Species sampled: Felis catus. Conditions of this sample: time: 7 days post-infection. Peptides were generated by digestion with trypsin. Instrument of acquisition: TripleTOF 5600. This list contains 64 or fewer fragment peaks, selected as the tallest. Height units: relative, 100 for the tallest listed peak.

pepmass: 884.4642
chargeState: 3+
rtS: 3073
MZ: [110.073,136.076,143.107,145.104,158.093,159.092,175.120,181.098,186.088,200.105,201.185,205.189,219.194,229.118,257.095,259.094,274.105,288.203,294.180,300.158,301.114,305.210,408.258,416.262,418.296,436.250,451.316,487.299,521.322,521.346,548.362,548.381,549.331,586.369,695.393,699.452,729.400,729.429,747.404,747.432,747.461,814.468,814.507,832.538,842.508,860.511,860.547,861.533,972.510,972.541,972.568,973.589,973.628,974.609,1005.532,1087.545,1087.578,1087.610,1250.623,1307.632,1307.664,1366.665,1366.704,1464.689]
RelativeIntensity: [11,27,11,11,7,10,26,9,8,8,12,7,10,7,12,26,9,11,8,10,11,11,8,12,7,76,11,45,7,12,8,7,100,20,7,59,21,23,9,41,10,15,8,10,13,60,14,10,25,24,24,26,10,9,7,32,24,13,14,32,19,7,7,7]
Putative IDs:
1) (itraq8)-MLPTIIADNAGYDSADLVAQLR 0.99
Modifications: an iTRAQ 8-plex tag on the N-terminus; Formula: C109[13C]7H191N30[15N]O37S; Calculated mass: 2650.3943 Da; Error: -8.9 ppm; Matched intensity: 60%; Bonds covered: 16 of 21; Organism: Felis catus; Neutral mass: 2650.371 Da
Fragment matches: 549.331 [b2] | 436.250 [b1] | 860.511 [b5] | 699.452 [y6] | 487.299 [y4] | 747.432 [b4] | 136.076 [imm. Y] | 973.589 [b6] | 175.120 [y1] | 1087.578 [y10] | 972.541 [y9] | 729.429 [b4-H2O] | 586.369 [y5] | 1307.664 [y12] | 814.468 [y7] | 1250.623 [y11] | 842.508 [b5-H2O] | 416.262 [y3] | 521.346 [a2] | 301.114 [internal ADN] | 305.210 [whole tag] | 288.203 [y2] | 186.088 [internal NA] | 408.258 [a1] | 229.118 [internal DL] | 158.093 [y1-NH3]